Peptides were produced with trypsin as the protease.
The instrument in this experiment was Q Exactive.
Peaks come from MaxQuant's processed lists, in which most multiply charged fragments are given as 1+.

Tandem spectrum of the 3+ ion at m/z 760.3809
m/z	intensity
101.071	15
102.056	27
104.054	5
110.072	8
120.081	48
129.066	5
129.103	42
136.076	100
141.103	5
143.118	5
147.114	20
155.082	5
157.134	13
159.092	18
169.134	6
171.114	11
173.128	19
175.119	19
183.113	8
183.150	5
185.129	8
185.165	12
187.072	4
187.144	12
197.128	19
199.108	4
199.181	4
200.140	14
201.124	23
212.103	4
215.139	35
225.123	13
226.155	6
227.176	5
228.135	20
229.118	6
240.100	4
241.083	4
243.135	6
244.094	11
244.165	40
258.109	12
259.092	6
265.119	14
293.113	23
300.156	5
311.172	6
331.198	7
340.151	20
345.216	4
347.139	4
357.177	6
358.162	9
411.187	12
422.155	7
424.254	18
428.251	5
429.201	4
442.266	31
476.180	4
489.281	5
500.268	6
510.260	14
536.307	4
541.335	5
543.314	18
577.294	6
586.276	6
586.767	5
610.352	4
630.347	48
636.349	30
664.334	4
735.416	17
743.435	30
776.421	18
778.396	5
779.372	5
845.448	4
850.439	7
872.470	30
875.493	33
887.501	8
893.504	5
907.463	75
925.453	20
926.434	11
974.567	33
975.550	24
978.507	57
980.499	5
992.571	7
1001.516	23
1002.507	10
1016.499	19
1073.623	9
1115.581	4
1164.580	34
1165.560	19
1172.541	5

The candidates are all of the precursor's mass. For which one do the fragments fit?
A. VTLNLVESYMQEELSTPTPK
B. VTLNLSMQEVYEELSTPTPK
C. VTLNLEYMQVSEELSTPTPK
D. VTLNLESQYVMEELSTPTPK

Answer: B

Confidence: strong
Peak annotations: 101.07 is imm. Q; 102.06 is imm. E; 104.05 is imm. M; 129.10 is y1-H2O; 136.08 is imm. Y; 147.11 is y1; 173.13 is a2; 183.11 is b2-H2O; 201.12 is b2; 226.16 is y2-H2O; 244.17 is y2; 300.16 is int(TPT); 345.22 is y3; 347.14 is int(SMQ); 357.18 is int(QEV); 422.16 is int(YEE); 424.25 is y4-H2O; 428.25 is b4; 442.27 is y4; 476.18 is int(SMQE); 541.34 is b5; 543.31 is y5; 610.35 is b6-H2O; 630.35 is y6; 743.44 is y7; 872.47 is y8; 1001.52 is y9; 1016.50 is b9; 1115.58 is b10; 1164.58 is y10